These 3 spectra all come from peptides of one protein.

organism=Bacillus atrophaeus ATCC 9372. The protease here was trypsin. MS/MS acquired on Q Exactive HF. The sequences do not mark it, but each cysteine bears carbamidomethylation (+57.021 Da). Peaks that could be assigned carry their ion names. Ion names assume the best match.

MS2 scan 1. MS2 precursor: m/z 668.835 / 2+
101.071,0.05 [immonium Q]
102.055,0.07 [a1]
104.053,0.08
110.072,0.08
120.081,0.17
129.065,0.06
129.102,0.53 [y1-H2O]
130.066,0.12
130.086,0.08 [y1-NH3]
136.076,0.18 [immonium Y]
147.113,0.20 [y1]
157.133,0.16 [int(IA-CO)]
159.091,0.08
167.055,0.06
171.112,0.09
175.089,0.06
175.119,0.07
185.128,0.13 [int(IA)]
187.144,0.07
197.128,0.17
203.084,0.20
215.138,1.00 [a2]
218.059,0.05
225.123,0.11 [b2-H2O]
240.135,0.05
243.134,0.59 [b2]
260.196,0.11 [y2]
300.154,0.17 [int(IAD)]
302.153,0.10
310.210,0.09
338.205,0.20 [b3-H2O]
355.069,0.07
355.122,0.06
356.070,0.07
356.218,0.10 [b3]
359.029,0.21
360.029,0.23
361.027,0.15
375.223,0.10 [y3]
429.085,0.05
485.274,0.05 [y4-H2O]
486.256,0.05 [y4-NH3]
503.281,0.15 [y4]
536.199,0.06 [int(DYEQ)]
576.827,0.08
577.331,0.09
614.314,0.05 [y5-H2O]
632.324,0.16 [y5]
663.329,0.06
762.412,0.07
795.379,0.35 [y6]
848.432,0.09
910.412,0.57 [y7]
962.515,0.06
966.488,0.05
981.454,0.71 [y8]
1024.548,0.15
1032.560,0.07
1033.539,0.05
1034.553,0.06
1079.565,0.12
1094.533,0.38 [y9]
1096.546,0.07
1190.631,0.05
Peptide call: EIIADYEQDLK
Chance of being right: 0.99

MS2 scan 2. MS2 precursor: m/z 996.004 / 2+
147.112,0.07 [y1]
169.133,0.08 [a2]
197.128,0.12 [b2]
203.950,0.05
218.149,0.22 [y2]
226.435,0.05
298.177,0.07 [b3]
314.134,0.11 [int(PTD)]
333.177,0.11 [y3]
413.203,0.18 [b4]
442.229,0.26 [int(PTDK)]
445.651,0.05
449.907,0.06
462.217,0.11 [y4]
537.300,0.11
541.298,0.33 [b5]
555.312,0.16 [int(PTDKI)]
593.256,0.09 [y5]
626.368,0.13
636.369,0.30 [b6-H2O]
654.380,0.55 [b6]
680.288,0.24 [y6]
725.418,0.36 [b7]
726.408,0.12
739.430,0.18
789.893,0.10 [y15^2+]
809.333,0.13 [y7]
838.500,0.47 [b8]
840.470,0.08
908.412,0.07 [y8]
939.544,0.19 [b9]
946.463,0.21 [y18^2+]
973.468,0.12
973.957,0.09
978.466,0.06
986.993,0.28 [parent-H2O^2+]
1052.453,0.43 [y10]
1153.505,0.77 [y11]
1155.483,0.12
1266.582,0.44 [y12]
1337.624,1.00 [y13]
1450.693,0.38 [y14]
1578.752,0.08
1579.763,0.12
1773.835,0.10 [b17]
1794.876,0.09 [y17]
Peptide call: VPTDKIAITGSVESMEDAK
Chance of being right: 0.99

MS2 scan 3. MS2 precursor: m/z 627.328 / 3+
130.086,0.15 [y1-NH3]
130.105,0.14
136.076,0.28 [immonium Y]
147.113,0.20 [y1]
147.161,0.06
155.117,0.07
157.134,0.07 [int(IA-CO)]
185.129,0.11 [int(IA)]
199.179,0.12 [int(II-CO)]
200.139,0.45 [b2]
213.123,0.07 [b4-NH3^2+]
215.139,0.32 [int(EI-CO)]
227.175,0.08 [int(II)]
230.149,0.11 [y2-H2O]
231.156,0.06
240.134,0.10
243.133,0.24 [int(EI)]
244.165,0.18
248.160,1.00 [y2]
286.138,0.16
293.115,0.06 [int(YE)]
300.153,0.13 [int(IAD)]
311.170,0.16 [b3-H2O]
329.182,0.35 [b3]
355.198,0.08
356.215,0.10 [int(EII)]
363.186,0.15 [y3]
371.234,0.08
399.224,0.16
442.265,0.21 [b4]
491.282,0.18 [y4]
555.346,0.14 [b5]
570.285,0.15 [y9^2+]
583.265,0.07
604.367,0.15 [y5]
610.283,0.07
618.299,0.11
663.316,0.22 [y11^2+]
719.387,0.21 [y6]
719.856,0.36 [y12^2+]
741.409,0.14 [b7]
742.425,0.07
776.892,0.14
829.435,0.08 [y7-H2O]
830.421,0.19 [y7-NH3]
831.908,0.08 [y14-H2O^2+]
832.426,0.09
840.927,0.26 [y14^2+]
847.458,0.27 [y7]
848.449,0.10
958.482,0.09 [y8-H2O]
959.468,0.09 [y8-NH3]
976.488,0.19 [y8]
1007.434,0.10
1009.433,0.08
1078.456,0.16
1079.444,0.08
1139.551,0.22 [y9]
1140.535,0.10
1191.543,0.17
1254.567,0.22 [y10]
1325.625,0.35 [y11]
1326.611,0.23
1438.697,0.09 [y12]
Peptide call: AKEIIADYEQDLKDTK
Chance of being right: 0.99

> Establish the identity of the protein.
Iron hydroxamate-binding lipoprotein (BATR1942_19455, A0ABM5M3R6).

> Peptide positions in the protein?
VPTDKIAITGSVESMEDAK (52-70), AKEIIADYEQDLKDTK (166-181), EIIADYEQDLK (168-178).

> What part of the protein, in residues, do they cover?
Sequence coverage is 11% (35 of 317 residues).